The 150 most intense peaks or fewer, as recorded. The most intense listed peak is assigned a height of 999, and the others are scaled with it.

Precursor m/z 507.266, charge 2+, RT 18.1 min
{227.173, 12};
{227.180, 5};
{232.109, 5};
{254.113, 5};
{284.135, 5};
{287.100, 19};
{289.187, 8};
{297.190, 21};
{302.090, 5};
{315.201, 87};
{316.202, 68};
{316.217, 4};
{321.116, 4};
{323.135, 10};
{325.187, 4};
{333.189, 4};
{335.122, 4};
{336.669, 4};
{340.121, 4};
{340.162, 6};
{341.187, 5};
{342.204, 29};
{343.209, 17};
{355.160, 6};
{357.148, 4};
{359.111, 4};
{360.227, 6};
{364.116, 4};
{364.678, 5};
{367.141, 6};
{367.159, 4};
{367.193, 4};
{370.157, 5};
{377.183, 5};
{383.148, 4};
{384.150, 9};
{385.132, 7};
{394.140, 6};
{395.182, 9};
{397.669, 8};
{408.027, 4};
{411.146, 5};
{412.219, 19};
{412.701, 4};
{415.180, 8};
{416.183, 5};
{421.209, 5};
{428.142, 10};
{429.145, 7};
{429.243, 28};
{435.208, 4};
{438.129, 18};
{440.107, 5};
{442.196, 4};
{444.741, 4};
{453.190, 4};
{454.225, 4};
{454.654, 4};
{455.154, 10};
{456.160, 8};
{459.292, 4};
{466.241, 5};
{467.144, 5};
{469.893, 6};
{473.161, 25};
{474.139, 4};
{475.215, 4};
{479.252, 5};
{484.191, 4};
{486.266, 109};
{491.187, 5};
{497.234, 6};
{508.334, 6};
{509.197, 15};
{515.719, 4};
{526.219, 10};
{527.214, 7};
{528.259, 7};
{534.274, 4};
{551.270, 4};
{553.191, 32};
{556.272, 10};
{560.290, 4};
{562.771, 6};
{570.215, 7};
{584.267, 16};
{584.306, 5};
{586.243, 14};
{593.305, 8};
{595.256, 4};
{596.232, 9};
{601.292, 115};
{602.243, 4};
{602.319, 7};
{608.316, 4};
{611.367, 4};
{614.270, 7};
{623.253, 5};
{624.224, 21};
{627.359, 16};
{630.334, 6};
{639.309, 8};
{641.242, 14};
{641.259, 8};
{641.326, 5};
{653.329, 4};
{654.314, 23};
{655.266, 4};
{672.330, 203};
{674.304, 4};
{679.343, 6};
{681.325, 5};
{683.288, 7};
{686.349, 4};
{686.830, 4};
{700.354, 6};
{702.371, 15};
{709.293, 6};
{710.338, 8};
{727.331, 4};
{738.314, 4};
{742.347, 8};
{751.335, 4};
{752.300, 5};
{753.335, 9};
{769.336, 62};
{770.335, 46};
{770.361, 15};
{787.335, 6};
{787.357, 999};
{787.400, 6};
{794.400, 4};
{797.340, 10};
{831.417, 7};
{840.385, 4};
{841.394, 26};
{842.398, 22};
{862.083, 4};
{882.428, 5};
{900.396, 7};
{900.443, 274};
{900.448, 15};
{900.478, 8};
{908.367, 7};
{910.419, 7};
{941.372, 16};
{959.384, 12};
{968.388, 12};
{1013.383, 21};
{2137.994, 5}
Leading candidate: IIDADGNPAK
Conf.: 99%
From protein: M16 family peptidase (CCNA_02661, A0A0H3CB39) | Measured neutral mass: 1012.517 Da
Assignments: 315.20 y3, 429.24 y4, 486.27 y5, 601.29 y6, 672.33 y7, 336.67 y7^2, 787.36 y8, 900.44 y9, 227.17 b2, 342.20 b3, 528.26 b5, 297.19 y3-H2O, 412.22 y4-NH3, 584.27 y6-NH3, 654.31 y7-H2O, 769.34 y8-H2O, 882.43 y9-H2O, 681.33 b7-H2O, 287.10 internal DGN, 340.16 internal GNPA, 384.15 internal DGNP, 415.18 internal IDAD, 770.34 y8-H2O M+1

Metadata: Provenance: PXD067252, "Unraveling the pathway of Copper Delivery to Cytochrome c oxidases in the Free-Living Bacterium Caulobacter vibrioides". The material is from Caulobacter vibrioides NA1000. The peptides come from proteins digested with trypsin. Instrument used: timsTOF Pro.